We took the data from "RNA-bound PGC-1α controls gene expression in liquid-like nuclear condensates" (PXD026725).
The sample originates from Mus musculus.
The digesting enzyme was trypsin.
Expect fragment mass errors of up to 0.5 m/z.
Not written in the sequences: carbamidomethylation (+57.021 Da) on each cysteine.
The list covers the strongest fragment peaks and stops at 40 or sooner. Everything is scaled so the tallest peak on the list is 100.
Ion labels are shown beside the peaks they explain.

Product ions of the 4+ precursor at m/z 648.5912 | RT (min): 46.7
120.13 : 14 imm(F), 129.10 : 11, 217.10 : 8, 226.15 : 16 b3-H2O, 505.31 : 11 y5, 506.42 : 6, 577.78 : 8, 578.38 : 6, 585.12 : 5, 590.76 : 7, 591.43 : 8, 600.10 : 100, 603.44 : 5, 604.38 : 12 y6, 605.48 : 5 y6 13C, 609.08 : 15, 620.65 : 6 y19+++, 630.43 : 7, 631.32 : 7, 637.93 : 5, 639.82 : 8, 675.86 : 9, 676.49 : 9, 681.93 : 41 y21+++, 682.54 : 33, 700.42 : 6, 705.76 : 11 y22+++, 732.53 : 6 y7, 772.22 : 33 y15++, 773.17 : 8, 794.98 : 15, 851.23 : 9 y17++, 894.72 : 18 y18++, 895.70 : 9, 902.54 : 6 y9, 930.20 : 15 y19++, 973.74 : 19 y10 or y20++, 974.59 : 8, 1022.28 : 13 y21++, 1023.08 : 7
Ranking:
* GSVFSAPSASGTPNKETAGLKVGVSSR: strong, 90%
Modifications: none | Formula: C110H183N33O39 | Monoisotopic mass: 2590.3351 Da | Bonds covered: 10 of 26 | Protein: Caldesmon 1 (Cald1, E9QA15) | Observed mass: 2590.336 Da | Order not shown by the fragments: G1-S5, P7-S8, G11-T12, P13-A18, G19-L20, G23-R27